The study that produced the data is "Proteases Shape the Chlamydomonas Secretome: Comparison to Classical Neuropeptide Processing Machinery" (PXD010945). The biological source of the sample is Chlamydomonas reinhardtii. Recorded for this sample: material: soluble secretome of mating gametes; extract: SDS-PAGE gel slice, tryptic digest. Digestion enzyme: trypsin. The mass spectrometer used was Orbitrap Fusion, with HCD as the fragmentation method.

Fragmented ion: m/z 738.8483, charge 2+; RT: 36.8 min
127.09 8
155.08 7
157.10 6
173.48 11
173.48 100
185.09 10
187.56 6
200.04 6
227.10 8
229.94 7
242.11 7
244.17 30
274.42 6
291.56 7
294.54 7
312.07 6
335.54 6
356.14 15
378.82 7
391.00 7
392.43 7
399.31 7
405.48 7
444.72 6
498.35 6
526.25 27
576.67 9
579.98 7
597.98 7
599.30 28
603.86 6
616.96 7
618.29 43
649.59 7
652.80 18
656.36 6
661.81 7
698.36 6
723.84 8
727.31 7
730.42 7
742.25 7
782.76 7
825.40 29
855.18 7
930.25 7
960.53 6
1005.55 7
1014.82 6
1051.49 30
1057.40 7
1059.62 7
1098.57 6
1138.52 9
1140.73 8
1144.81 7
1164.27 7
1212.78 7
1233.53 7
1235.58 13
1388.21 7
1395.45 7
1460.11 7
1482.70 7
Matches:
  GPSPSPEPEPEEPK (high)
Mods: none; Molecular formula: C64H97N15O25; Precursor error: +2.7 ppm; Protein: Ubiquitin fusion degradation protein (CHLRE_14g613350v5, A0A2K3CXE6); Location: 216-229; Protein's organism: Chlamydomonas reinhardtii; Residues the ladder does not order: G1-P2, P6-E7, P8-E9, P10-E12, P13-K14
Annotation: a2 (127.09) | b2 (155.08) | b3 (242.11) | y2 (244.17) | internal-EPE (356.14) | y9++ (526.25) | y5 (599.30) | y11++ (618.29) | y12-H2O++ (652.80) | y12++ (661.81) | y7 (825.40) | y9 (1051.49) | y10 (1138.52) | b12 (1233.53) | y11 (1235.58)